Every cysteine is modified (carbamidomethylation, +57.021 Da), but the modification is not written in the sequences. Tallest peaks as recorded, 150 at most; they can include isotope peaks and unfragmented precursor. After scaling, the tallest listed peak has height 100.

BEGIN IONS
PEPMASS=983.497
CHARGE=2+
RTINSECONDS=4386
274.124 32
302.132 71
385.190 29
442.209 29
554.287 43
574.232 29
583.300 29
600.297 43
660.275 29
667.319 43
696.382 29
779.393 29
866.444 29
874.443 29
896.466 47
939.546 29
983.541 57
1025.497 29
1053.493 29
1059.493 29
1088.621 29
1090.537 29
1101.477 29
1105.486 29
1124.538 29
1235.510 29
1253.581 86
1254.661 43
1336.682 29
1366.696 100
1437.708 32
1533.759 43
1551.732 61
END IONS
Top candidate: SDVLNALEEVIDNPFYK
Certainty: 90%
Alternative assignments: none close
Modifications: none; Explained intensity: 46%; Bond coverage: 8 of 16; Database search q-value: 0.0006; Taxon: Mus musculus; Measured neutral mass: 1964.979 Da
Marked peaks: 1366.696: y11; 1253.581: y10; 302.132: b3; 1551.732: y13; 896.466: y7; 554.287: y4; 600.297: b6; 1533.759: y13-H2O; 1437.708: y12; 1053.493: b10-NH3; 1124.538: y9

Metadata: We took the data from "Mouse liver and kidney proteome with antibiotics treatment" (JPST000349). This one is from Mus musculus. Proteolysis was carried out with trypsin. Acquisition instrument: TripleTOF 5600.